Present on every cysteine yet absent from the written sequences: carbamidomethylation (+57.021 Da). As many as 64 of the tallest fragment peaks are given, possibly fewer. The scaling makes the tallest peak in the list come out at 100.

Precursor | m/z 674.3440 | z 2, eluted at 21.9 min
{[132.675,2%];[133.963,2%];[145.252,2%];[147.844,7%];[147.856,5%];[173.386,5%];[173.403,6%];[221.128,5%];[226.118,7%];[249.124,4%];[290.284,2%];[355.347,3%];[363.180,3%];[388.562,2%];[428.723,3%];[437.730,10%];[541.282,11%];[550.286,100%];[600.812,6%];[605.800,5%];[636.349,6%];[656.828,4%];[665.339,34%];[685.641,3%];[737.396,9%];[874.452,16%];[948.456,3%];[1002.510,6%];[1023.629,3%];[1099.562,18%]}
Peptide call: FTPQHTASFVGR
Probability correct: 0.99
Modifications: none
Formula: C61H90N18O17
Explained intensity: 82%
Bonds covered: 6 of 11
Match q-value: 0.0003
From protein: Cytochrome c oxidase subunit 2 (ctaC1, A0A0D8FYN9)
Residues: 213-224
Cleavage: one end was not made by the enzyme
Assignments:
- 221.128: a2
- 226.118: internal PQ
- 249.124: b2
- 363.180: internal PQH
- 428.723: y8-H2O++
- 437.730: y8++
- 541.282: y10-H2O++
- 550.286: y10++
- 600.812: y11++
- 636.349: y6
- 665.339: parent-H2O++
- 737.396: y7
- 874.452: y8
- 1002.510: y9
- 1099.562: y10

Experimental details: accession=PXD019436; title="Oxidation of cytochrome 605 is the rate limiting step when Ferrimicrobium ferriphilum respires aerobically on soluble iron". The biological material was derived from Ferrimicrobium acidiphilum DSM 19497. Sample details: run type: fraction series; strain: DSM 19497; material: cells; fraction: basic reverse phase fraction 11. Proteolysis was carried out with trypsin. Instrument used: Orbitrap Fusion. Fragmentation used: HCD.